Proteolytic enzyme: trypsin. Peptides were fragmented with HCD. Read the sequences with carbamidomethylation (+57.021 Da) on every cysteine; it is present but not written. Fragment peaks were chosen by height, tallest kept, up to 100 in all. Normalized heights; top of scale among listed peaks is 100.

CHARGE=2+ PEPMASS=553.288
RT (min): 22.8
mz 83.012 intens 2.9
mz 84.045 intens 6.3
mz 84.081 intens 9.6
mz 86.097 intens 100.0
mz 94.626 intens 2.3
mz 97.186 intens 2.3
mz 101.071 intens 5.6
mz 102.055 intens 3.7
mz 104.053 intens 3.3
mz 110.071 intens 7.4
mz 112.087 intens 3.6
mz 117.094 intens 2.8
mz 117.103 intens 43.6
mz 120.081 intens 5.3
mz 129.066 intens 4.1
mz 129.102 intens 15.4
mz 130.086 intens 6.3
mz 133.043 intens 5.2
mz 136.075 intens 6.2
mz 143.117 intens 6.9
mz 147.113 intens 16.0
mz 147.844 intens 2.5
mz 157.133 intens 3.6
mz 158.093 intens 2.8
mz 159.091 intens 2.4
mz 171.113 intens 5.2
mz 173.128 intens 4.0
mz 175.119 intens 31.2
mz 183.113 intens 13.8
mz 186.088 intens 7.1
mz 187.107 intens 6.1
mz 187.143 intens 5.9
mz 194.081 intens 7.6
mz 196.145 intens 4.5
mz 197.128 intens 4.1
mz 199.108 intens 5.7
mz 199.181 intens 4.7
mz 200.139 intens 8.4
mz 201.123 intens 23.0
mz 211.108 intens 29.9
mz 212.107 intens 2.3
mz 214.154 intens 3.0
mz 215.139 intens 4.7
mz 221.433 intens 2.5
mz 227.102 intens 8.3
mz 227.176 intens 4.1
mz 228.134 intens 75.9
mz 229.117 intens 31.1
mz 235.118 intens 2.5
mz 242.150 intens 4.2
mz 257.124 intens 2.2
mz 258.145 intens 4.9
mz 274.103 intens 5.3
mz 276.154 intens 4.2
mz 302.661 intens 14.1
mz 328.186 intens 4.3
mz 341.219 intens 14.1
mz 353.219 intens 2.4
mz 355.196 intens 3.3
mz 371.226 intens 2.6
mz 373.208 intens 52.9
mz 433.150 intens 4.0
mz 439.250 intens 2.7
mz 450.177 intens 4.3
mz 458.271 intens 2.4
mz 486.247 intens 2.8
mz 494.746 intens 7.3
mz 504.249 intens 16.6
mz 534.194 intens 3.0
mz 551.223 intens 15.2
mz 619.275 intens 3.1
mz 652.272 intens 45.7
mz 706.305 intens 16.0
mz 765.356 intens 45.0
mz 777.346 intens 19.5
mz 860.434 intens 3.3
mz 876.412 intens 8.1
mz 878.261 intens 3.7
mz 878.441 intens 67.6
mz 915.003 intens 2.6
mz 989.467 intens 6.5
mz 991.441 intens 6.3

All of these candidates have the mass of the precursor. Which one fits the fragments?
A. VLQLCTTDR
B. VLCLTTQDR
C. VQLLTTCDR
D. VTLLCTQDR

Final answer: C, VQLLTTCDR. Per candidate, the matched b and y ions number 4 for A, 1 for B, 8 for C and 2 for D.

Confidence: 0.99
Peak assignments: 175.119 y_1 +R | 450.177 y_3 +CD | 551.223 y_4 +T | 652.272 y_5 +T | 765.356 y_6 +L | 878.441 y_7 +L | 228.134 b_2 +VQ | 341.219 b_3 +L | 158.093 y_1-NH3 | 433.150 y_3-NH3 | 534.194 y_4-NH3 | 860.434 y_7-H2O | 989.467 y_8-NH3 | 494.746 y_8-H2O²⁺ | 211.108 b_2-NH3 | 200.139 a_2 | 187.143 LT-CO internal | 197.128 LT-H2O internal | 199.181 LL-CO internal | 214.154 QL-CO internal | 215.139 LT internal | 227.176 LL internal | 242.150 QL internal | 84.045 imm Q-NH3 | 86.097 imm L/I | 101.071 imm Q | 112.087 imm R-NH3 | 133.043 imm C(cam)
Another precursor seems to contribute: IDVASDMPEK [z=2] - 147.113 y_1 | 229.117 b_2 | 276.154 y_2 | 328.186 b_3 | 373.208 y_3 | 504.249 y_4 | 619.275 y_5 | 706.305 y_6 | 777.346 y_7 | 876.412 y_8 | 991.441 y_9